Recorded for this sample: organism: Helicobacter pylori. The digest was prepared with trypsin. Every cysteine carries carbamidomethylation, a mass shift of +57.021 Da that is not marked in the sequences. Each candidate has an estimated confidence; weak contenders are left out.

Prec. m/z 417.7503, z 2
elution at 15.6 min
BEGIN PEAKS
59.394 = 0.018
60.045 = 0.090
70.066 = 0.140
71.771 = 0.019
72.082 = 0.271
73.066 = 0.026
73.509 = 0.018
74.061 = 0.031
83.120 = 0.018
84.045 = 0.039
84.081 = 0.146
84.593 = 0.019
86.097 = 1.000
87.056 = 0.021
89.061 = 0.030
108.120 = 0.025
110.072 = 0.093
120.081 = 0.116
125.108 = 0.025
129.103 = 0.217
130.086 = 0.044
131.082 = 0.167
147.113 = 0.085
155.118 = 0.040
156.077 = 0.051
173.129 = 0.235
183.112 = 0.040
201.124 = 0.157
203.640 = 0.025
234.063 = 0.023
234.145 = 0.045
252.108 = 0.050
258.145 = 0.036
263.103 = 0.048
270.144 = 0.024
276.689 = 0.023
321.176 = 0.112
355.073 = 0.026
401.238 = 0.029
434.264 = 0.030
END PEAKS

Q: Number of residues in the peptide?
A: Number of residues: 8.

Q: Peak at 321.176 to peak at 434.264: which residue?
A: They sit 113.088 apart, and that matches leucine or isoleucine (L/I) (residue mass 113.084).

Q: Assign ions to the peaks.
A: immonium L/I (86.097) | a_2 (173.129) | y_1-18 (129.103) | b_2 (201.124) | immonium K-17 (84.081) | y_3 (321.176) | immonium S (60.045) | y_1 (147.113) | y_2 (234.145) | y_1-17 (130.086) | b_2-18 (183.112) | y_4 (434.264) | b_4 (401.238) | b_3-18 (270.144)

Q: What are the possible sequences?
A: LSSLISSK - 0.99

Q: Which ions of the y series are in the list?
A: y1, y2, y3 and y4.

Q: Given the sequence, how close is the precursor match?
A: From the calculated m/z, 417.7502, an error of +0.3 ppm follows.

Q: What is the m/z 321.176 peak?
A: Ion: y_3. m/z: 321.176. Corresponds to the last 3 residues (SSK), charge 1+.

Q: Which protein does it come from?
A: DNA topoisomerase 1 (topA, A0AAE5U7L2, Helicobacter pylori), residues 150 to 157; number of other genes with the same peptide: 4.